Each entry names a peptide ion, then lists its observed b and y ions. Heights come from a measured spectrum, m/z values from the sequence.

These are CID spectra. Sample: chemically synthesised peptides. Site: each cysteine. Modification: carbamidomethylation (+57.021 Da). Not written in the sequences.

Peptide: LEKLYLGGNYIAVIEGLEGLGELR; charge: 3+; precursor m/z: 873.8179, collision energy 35
288.20 140 y_2
371.23 10 b_3
417.25 190 y_3
474.27 500 y_4
484.31 20 b_4
536.79 20 y_10^2+
576.31 40 b_10^2+
587.35 190 y_5
593.33 40 y_11^2+
632.85 20 b_11^2+
642.86 20 y_12^2+
644.37 999 y_6
647.38 90 b_5
668.37 50 b_12^2+
678.38 30 y_13^2+
717.90 100 b_13^2+
734.92 20 y_14^2+
760.46 150 b_6
773.42 450 y_7
774.45 310 b_14^2+
816.45 30 y_15^2+
817.48 80 b_7
838.97 350 b_15^2+
886.50 140 y_8
901.99 50 y_17^2+
924.02 100 b_17^2+
930.50 40 y_18^2+
943.52 639 y_9
987.04 20 y_19^2+
988.55 659 b_9
1017.05 400 b_19^2+
1068.57 20 y_20^2+
1072.56 310 y_10
1073.59 699 b_20^2+
1102.10 420 b_21^2+
1125.11 20 y_21^2+
1151.61 40 b_10
1166.63 390 b_22^2+
1185.65 140 y_11
1189.16 90 y_22^2+
1223.17 70 b_23^2+
1253.68 10 y_23^2+
1264.69 60 b_11
1284.72 50 y_12
1335.73 40 b_12
1355.75 40 y_13
1434.80 80 b_13
1547.88 30 b_14

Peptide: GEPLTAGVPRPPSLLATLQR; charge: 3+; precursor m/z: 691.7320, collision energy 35
397.21 10 b_4
498.26 30 b_5
569.29 70 b_6
626.31 20 b_7
630.34 999 b_13^2+
674.91 190 y_12^2+
724.44 30 y_13^2+
725.38 130 b_8
752.95 430 y_14^2+
788.47 180 y_15^2+
838.99 200 y_16^2+
895.54 20 y_17^2+
944.06 100 y_18^2+

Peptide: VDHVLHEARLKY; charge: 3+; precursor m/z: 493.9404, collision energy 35
182.08 30 y_1
215.10 30 b_2
325.70 160 y_5^2+
351.19 60 b_6^2+
352.16 90 b_3
390.22 60 y_6^2+
415.71 50 b_7^2+
423.26 999 y_3
451.23 70 b_4
458.75 170 y_7^2+
515.30 200 y_8^2+
529.28 20 b_9^2+
564.31 170 b_5
564.83 200 y_9^2+
579.36 10 y_4
585.82 20 b_10^2+
633.36 460 y_10^2+
649.87 150 b_11^2+
650.40 230 y_5
690.87 300 y_11^2+
701.37 20 b_6
779.44 90 y_6
830.42 40 b_7
916.50 20 y_7
1029.58 20 y_8

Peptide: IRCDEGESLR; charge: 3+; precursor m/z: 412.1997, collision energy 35
175.12 90 y_1
188.12 40 y_3^2+
252.64 100 y_4^2+
270.19 120 b_2
273.13 240 b_4^2+
281.15 190 y_5^2+
288.20 130 y_2
337.65 679 b_5^2+
345.67 20 y_6^2+
366.16 270 b_6^2+
375.24 999 y_3
403.19 20 y_7^2+
430.68 480 b_7^2+
474.20 180 b_8^2+
483.20 80 y_8^2+
504.28 290 y_4
530.74 10 b_9^2+
545.25 160 b_4
561.30 849 y_5
674.29 280 b_5
690.34 30 y_6
731.31 70 b_6
860.36 10 b_7

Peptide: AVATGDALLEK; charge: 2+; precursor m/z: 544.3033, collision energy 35
171.11 140 b_2
242.15 90 b_3
276.16 40 y_2
343.20 120 b_4
344.70 20 y_6^2+
389.24 70 y_3
400.22 30 b_5
423.73 20 y_8^2+
459.25 380 y_9^2+
502.32 50 y_4
508.78 20 y_10^2+
515.25 30 b_6
573.36 40 y_5
586.28 20 b_7
688.39 80 y_6
699.37 60 b_8
745.41 420 y_7
812.45 60 b_9
846.46 400 y_8
917.49 999 y_9
941.49 70 b_10